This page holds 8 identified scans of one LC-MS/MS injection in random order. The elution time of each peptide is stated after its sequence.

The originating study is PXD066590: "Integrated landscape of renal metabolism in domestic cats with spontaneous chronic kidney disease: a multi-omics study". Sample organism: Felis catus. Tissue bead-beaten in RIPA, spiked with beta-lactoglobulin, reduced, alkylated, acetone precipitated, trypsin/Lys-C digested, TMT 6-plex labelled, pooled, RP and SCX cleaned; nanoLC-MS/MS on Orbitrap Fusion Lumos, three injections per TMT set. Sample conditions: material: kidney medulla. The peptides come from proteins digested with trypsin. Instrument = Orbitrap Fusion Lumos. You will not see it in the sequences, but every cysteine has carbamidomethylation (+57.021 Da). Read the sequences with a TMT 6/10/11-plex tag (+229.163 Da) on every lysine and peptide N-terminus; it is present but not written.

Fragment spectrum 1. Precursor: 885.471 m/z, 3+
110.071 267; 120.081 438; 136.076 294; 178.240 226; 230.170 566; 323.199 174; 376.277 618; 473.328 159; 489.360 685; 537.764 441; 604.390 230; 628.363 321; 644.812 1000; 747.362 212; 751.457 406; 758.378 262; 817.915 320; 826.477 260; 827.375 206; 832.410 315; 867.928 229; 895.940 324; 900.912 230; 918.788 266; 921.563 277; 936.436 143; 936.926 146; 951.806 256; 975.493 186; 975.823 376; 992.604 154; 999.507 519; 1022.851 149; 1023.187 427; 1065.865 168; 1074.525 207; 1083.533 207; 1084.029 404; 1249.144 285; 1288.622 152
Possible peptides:
1) ATSRPGCDVDLGGFAGLFDLK (confidence 99%)
Matched peaks: imm F (120.08) | cleaved tag (230.17) | b4 2+ (323.20) | y1 (376.28) | y2 (489.36) | b8 2+ (537.76) | y3 (604.39) | b4-NH3 (628.36) | b10 2+ (644.81) | y4 (751.46) | b13 2+ (758.38) | b16 2+ (895.94) | y6 (921.56) | y7 (992.60) | b8 (1074.53) | b19 2+ (1083.53) | b19 2+ isotope (1084.03) | b10 (1288.62)
tR = 146.4 min

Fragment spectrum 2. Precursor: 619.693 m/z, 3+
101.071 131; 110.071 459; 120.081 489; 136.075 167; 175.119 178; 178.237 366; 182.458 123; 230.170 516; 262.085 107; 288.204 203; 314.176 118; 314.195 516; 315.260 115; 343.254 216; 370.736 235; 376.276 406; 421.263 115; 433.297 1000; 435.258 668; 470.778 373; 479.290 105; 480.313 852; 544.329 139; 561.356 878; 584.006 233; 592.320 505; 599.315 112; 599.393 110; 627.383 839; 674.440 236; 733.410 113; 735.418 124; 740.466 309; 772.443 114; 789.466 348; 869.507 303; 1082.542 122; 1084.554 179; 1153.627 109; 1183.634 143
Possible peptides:
1) IHFIEAQDLQGK (confidence 99%)
Matched peaks: imm Q (101.07) | imm H (110.07) | imm F (120.08) | cleaved tag (230.17) | b3 2+ (314.20) | a1 (315.26) | b1 (343.25) | b4 2+ (370.74) | y1 (376.28) | y2 (433.30) | b5 2+ (435.26) | b6 2+ (470.78) | b2 (480.31) | y3-NH3 (544.33) | y3 (561.36) | b8 2+ (592.32) | a3 (599.39) | b3 (627.38) | y4 (674.44) | b4 (740.47) | y5-NH3 (772.44) | y5 (789.47) | b5 (869.51) | b8 (1183.63)
tR = 88.0 min

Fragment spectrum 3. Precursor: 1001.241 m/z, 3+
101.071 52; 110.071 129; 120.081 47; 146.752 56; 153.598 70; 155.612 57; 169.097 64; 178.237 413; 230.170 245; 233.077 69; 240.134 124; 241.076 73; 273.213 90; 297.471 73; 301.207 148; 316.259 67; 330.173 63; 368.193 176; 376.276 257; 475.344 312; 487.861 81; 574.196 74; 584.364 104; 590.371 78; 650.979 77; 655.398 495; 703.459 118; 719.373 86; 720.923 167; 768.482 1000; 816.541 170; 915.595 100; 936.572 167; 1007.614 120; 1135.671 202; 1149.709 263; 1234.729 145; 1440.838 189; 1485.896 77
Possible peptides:
1) APSVALPAAQVPTEPGHFSVLLDVK (confidence 99%)
Matched peaks: imm Q (101.07) | imm H (110.07) | imm F (120.08) | int PA (169.10) | cleaved tag (230.17) | int PAA (240.13) | a1 (273.21) | b1 (301.21) | int PAAQ (368.19) | y1 (376.28) | y2 (475.34) | b4 (584.36) | y3 (590.37) | b5 (655.40) | y4 (703.46) | y11 2+ (720.92) | b6 (768.48) | y5 (816.54) | b8 (936.57) | b9 (1007.61) | b10 (1135.67) | y8 (1149.71) | b11 (1234.73) | y11 (1440.84)
tR = 142.3 min

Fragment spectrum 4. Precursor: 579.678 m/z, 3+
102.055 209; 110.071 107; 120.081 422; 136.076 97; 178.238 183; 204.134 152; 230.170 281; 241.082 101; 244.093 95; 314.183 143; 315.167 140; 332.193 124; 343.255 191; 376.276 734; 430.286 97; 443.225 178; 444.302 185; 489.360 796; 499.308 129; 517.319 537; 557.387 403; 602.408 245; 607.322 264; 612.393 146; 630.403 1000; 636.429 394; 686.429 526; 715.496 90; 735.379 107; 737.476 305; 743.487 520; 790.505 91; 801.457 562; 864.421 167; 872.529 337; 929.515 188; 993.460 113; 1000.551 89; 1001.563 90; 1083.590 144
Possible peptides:
1) LTLEDQATFIK (confidence 99%)
Matched peaks: imm E (102.06) | imm F (120.08) | cleaved tag (230.17) | int DQ (244.09) | b1 (343.26) | y1 (376.28) | b2 (444.30) | y2 (489.36) | b3 (557.39) | y3 (636.43) | b4 (686.43) | y4 (737.48) | y5-H2O (790.51) | b5 (801.46) | b6 (929.52) | b7 (1000.55) | b8-H2O (1083.59)
tR = 124.2 min

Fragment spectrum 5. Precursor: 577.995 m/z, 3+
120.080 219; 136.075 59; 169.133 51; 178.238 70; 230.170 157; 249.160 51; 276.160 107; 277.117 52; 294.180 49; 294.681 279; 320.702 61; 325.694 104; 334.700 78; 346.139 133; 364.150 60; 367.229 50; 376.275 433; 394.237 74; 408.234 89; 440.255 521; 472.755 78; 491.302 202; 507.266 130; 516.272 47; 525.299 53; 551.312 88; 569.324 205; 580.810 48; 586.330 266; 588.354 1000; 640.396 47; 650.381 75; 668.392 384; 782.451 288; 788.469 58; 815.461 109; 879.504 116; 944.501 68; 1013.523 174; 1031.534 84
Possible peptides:
1) HTTVFESLPDK (confidence 99%)
Matched peaks: imm F (120.08) | cleaved tag (230.17) | b3-H2O 2+ (276.16) | int FE (277.12) | y3 2+ (294.68) | b4-H2O 2+ (325.69) | b4 2+ (334.70) | int FES-H2O (346.14) | int FES (364.15) | b1 (367.23) | y1 (376.28) | b5 2+ (408.23) | b6 2+ (472.76) | y2 (491.30) | b7-H2O 2+ (507.27) | b7 2+ (516.27) | b3-H2O (551.31) | b3 (569.32) | y3 (588.35) | a4 (640.40) | b4-H2O (650.38) | b4 (668.39) | y5 (788.47) | b5 (815.46) | b6 (944.50) | b7-H2O (1013.52) | b7 (1031.53)
tR = 54.2 min

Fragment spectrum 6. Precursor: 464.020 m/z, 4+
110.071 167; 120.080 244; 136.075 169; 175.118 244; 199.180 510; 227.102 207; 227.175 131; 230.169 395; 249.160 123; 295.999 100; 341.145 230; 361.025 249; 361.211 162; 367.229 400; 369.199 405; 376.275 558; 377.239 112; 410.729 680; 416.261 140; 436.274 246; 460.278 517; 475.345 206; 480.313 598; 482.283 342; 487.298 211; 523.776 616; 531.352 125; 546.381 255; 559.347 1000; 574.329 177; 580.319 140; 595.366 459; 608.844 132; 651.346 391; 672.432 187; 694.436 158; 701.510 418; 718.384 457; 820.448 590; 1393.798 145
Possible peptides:
1) HLPGADPELVLLGHR (confidence 99%)
Matched peaks: imm H (110.07) | y1 (175.12) | int LL-CO (199.18) | int PE (227.10) | int LL (227.18) | cleaved tag (230.17) | int PGAD (341.15) | b1 (367.23) | y3 (369.20) | b6 2+ (410.73) | b2 (480.31) | y4 (482.28) | b8 2+ (523.78) | b9 2+ (580.32) | y5 (595.37) | y6 (694.44) | b6 (820.45)
tR = 84.1 min

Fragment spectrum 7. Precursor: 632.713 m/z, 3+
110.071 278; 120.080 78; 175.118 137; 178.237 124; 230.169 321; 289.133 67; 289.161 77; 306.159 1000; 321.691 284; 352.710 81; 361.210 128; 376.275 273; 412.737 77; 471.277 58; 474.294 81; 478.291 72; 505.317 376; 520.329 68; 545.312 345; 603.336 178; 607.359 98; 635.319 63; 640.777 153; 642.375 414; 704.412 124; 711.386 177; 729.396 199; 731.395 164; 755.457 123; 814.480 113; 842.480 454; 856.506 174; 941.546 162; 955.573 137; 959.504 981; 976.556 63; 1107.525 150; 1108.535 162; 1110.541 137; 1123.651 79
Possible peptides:
1) VTDPSLVVTLHEK (confidence 99%)
Matched peaks: imm H (110.07) | cleaved tag (230.17) | y3 2+ (321.69) | y1 (376.28) | y6 2+ (478.29) | y2 (505.32) | b3 (545.31) | b5-H2O (711.39) | b5 (729.40) | y4 (755.46) | a6 (814.48) | b6 (842.48) | y5 (856.51) | b7 (941.55) | y6 (955.57) | b9-H2O (1123.65)
tR = 88.9 min

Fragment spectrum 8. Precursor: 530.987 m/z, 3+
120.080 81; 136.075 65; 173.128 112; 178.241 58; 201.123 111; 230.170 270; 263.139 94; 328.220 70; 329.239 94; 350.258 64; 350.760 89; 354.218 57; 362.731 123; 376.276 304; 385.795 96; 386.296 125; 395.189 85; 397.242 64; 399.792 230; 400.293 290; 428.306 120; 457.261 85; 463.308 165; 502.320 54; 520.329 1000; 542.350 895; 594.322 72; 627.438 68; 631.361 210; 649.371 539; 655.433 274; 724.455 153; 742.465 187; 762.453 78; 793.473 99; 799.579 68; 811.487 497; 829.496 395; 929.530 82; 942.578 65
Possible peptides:
1) VVNISSLEGSK (confidence 99%)
Matched peaks: int IS-CO (173.13) | int IS (201.12) | cleaved tag (230.17) | b1 (329.24) | y1 (376.28) | b2 (428.31) | y2 (463.31) | y3-H2O (502.32) | y3 (520.33) | b3 (542.35) | a4 (627.44) | y4-H2O (631.36) | y4 (649.37) | b4 (655.43) | b5-H2O (724.46) | b5 (742.47) | y5 (762.45) | b6-H2O (811.49) | b6 (829.50) | b7 (942.58)
tR = 100.8 min